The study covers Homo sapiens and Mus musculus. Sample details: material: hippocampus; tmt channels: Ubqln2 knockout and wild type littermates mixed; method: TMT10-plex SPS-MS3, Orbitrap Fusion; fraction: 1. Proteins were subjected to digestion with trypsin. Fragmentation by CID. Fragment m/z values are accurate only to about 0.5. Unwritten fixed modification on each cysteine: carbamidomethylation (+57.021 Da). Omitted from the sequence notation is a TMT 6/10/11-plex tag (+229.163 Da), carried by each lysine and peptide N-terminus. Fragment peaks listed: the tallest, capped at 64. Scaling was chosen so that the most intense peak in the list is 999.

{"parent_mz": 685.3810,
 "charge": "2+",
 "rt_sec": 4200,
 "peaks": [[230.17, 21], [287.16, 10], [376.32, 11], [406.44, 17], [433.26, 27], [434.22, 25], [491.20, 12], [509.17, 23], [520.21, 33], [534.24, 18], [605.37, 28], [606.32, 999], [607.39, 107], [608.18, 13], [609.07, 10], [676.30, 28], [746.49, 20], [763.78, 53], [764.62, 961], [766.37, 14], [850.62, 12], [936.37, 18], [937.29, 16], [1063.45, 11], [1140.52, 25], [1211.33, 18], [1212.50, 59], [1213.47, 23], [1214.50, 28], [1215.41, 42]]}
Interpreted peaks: 287.16 -> b1; 376.32 -> y1; 433.26 -> y2; 520.21 -> y3; 606.32 -> b4; 607.39 -> b4 iso1; 676.30 -> parent-18(2+); 764.62 -> y5
Interpretation: GFGDPFSGK
Match confidence: high, 99%
Lower-ranked matches: nothing close
Mods: only the fixed ones | Molecular formula: C58[13C]8H98N12[15N]2O17 | Calculated monoisotopic mass: 1368.7443 Da | Precursor error: +2.3 ppm | Bond coverage: 5 of 8 | Order not shown by the fragments: F2-D4, P5-F6